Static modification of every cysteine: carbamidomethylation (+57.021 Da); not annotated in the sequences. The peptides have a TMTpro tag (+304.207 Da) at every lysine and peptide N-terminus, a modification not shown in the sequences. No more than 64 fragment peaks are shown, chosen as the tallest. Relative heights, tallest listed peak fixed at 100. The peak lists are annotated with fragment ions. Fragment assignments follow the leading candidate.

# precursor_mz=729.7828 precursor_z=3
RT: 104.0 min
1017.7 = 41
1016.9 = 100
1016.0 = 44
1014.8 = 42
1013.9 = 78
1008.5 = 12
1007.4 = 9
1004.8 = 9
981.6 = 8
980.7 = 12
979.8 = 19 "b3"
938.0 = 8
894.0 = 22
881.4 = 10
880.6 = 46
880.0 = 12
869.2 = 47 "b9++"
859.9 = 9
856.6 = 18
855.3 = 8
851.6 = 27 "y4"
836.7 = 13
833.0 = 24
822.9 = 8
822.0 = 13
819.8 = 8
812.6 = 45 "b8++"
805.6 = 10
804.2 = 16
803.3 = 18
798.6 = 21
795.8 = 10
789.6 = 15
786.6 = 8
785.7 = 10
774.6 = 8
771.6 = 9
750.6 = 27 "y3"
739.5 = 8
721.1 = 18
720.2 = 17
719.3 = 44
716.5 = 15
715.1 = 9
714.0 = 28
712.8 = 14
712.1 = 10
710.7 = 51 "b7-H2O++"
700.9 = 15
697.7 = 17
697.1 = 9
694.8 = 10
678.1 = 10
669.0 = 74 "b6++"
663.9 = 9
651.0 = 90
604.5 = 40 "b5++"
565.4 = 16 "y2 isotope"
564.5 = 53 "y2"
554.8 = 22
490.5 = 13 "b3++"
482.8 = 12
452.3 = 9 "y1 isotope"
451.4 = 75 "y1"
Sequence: KIEEVETWLK
Confidence: confident, 99%
Bond coverage: 6 of 9; Source protein: Cell cycle checkpoint protein RAD17 (RAD17, O75943); Observed mass: 2186.327 Da; Order taken from the database: K1-E3, E4-V5

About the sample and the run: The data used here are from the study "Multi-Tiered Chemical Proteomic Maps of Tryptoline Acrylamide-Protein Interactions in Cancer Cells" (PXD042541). Species of origin: Homo sapiens. Sample conditions: strain: Ramos; material: cells. Protease used: trypsin. The method of fragmentation was CID. The fragment scans are low resolution (about ±0.5 m/z).